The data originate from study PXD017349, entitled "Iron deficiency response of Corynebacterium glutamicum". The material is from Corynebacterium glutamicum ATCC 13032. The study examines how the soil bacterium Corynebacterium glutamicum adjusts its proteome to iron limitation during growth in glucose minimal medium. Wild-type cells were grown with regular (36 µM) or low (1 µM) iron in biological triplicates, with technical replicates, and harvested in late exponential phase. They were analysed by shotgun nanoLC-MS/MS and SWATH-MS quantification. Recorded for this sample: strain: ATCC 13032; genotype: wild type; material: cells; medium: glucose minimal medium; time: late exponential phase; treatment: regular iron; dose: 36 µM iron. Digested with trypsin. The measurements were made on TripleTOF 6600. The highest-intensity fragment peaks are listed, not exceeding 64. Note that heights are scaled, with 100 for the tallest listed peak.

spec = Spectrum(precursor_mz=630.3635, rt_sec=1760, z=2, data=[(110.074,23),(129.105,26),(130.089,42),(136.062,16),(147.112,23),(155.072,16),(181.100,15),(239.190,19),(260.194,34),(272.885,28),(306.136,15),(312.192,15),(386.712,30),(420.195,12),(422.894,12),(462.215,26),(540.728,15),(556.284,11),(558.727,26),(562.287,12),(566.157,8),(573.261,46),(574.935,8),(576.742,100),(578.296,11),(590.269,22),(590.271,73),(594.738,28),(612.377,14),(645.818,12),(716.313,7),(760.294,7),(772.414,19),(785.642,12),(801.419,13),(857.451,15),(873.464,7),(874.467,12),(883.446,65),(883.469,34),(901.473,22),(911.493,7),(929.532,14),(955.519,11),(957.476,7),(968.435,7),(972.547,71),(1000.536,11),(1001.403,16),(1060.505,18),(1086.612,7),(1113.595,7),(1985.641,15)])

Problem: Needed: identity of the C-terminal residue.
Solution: Residue: lysine (K).

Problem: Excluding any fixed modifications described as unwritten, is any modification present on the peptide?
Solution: Yes; cyclisation to pyroglutamate on the N-terminus.

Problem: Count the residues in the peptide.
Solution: 11 residues in total.

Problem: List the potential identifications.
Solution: [Gln->pyro-Glu]-QGHRQPLTVLK, 0.99

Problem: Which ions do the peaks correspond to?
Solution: 590.271 b5, 883.446 b8-H2O, 573.261 b5-NH3, 260.194 y2, 462.215 b4, 110.074 immonium H, 147.112 y1, 901.473 b8, 1000.536 b9, 873.464 a8, 1113.595 b10

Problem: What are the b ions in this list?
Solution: b4, b5, b8, b9 and b10.

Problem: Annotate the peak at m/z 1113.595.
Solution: The peak at m/z 1113.595 comes from b10, that is, the first 10 residues (QGHRQPLTVL), charge 1+.

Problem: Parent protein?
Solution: Large ribosomal subunit protein bL21 (rplU, Q8NN50), residues 86 to 96.

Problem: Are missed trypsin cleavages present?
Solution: Yes: after R4 (1 in all).